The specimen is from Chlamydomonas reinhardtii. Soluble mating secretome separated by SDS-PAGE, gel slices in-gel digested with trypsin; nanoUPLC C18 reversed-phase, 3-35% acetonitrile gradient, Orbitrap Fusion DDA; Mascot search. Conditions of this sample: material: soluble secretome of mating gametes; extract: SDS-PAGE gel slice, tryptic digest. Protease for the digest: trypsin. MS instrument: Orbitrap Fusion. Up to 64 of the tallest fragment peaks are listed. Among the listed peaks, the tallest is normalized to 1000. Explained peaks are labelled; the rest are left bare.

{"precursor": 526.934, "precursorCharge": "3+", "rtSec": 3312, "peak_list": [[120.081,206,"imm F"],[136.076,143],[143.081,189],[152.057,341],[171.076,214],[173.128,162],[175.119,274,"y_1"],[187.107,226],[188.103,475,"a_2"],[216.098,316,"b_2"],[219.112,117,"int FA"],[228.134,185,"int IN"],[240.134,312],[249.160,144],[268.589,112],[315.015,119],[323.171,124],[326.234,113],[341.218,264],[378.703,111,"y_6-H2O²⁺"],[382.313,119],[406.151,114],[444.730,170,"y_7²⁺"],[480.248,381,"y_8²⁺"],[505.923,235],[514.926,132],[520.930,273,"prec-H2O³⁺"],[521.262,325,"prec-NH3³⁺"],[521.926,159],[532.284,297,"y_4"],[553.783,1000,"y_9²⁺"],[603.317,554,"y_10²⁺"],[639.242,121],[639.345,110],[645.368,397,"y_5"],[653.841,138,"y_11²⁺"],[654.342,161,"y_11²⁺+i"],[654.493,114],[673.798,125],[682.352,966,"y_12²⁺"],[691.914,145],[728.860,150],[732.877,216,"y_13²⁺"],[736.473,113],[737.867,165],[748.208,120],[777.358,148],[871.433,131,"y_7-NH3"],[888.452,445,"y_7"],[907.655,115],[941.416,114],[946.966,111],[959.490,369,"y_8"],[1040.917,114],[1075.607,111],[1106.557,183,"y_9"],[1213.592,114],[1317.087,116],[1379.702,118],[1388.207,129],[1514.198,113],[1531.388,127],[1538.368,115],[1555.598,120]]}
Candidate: NTGTVFANEINKDR (confidence 0.99)
PTMs: none
Theoretical neutral mass: 1577.7798 Da
Share of listed intensity explained: 56%
Cleavages seen: 10 of 13
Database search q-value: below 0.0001
Organism: Chlamydomonas reinhardtii